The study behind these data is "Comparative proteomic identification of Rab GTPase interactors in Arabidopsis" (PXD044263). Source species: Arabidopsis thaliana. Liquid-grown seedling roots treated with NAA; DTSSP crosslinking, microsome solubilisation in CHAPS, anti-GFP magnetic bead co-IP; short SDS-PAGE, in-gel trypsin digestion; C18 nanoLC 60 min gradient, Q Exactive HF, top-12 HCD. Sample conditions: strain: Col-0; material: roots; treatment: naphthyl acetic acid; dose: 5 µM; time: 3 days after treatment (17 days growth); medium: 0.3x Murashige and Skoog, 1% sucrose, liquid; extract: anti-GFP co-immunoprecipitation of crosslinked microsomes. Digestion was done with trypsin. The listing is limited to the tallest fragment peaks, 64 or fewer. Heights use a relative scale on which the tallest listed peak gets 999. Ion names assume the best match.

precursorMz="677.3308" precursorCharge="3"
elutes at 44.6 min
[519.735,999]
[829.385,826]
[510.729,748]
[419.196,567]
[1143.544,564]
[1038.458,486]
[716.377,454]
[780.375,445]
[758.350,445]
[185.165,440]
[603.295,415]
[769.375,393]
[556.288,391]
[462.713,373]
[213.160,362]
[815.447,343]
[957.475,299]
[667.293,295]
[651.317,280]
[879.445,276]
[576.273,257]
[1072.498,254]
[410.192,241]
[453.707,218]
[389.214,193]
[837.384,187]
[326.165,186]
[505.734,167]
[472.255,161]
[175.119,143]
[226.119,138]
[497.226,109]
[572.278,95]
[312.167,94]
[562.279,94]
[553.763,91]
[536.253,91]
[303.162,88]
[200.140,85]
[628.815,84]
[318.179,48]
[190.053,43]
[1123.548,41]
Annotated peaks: 318.18 y3 +GNK; 389.21 y4 +A; 536.25 y5 +M(ox); 667.29 y6 +M; 780.38 y7 +I; 879.45 y8 +V; 651.32 b5; 326.17 b5²⁺; 837.38 b7 +AD; 419.20 b7²⁺; 462.71 b8²⁺ +S; 1038.46 b9 +N; 519.74 b9²⁺; 576.27 b10²⁺ +I; 472.26 y5-CH4SO; 603.30 y6-CH4SO; 716.38 y7-CH4SO; 815.45 y8-CH4SO; 410.19 b7-H2O²⁺; 453.71 b8-H2O²⁺; 510.73 b9-H2O²⁺; 185.17 internal IV-CO; 213.16 internal IV
Sequence: ELRDHADSNIVIMM(ox)AGNK
Conf.: moderate
Other contenders: ELRDHADSNIVIM(ox)MAGNK - very weak
The doubt is over which residue is modified.